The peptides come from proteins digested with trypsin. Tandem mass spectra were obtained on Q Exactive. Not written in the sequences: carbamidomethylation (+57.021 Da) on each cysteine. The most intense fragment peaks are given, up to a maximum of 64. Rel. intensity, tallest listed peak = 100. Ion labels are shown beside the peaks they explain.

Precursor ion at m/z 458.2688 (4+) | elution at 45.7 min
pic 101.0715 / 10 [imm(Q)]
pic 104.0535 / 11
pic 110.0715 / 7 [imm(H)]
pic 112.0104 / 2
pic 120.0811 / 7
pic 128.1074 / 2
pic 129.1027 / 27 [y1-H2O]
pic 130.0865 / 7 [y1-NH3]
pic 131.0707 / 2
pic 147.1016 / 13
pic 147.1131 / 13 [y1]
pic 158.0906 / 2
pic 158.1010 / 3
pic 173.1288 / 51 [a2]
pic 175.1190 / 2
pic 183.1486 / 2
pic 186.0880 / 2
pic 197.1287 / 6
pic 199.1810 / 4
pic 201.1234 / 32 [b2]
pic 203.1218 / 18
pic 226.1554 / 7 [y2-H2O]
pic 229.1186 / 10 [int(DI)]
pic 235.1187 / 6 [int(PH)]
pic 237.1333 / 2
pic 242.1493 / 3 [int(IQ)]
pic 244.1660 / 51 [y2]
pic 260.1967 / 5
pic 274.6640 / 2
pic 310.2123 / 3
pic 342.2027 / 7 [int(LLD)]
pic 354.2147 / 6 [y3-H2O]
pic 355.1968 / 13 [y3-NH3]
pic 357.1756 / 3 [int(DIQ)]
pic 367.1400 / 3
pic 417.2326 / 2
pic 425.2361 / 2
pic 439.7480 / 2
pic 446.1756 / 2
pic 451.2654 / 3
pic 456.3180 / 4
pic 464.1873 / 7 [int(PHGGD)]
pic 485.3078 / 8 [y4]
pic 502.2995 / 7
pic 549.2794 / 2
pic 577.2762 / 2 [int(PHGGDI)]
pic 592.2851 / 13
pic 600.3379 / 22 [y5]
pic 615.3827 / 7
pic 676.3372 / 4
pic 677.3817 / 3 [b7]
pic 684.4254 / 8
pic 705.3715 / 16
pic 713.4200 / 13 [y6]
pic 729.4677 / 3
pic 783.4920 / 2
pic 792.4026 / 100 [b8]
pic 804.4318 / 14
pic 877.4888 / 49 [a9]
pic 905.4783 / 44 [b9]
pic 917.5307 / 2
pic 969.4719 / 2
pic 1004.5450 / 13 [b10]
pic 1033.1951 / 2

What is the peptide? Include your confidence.
TVKPHGGDIVLLDIQPK, 0.99

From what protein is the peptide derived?
Anti-sigma factor antagonist (TPE_0815, S6A375, Treponema pedis), residues 87 to 103.

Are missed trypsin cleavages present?
There are none.

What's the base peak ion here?
At m/z 792.4026 the ion is b8, which denotes the first 8 residues (TVKPHGGD), charge 1+.